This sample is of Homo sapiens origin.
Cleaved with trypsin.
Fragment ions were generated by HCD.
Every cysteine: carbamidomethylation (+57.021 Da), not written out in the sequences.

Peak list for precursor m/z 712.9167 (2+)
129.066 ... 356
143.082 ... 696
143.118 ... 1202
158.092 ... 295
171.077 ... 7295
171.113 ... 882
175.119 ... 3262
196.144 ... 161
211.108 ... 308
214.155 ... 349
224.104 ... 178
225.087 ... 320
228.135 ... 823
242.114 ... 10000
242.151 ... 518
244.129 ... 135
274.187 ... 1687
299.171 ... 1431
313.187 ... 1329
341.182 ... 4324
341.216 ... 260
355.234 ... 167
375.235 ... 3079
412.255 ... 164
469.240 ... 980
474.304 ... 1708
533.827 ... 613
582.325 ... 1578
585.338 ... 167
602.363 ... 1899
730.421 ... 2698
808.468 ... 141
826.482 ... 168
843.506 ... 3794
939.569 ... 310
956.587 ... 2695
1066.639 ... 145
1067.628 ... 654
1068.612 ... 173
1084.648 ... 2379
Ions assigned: 143.08 is a_1, 143.12 is int. AV-CO, 158.09 is y_1-NH3, 171.08 is b_1, 171.11 is int. AV, 175.12 is y_1, 214.16 is int. QI-CO, 224.10 is b_2-H2O, 225.09 is b_2-NH3, 228.14 is int. VQ, 242.11 is b_2, 242.15 is int. QI, 274.19 is y_2, 299.17 is int. AVQ, 313.19 is a_3, 341.18 is b_3, 341.22 is int. VQI, 355.23 is int. QIL, 375.24 is y_3, 412.26 is int. AVQI, 469.24 is b_4, 474.30 is y_4, 533.83 is y_9-H2O^2, 582.33 is b_5, 585.34 is y_5-NH3, 602.36 is y_5, 730.42 is y_6, 826.48 is y_7-NH3, 843.51 is y_7, 939.57 is y_8-NH3, 956.59 is y_8, 1066.64 is y_9-H2O, 1067.63 is y_9-NH3, 1084.65 is y_9
Peptide matches:
* [+42.0106]-QAVQILQQVTVR [secure]
Modified residues: acetylation on the N-terminus | Formula: C62H109N19O19 | Theoretical neutral mass: 1423.8147 Da | Mass error: +2.9 ppm | Bond coverage: 11 of 11 | Organism: Homo sapiens | Precursor neutral mass: 1423.819 Da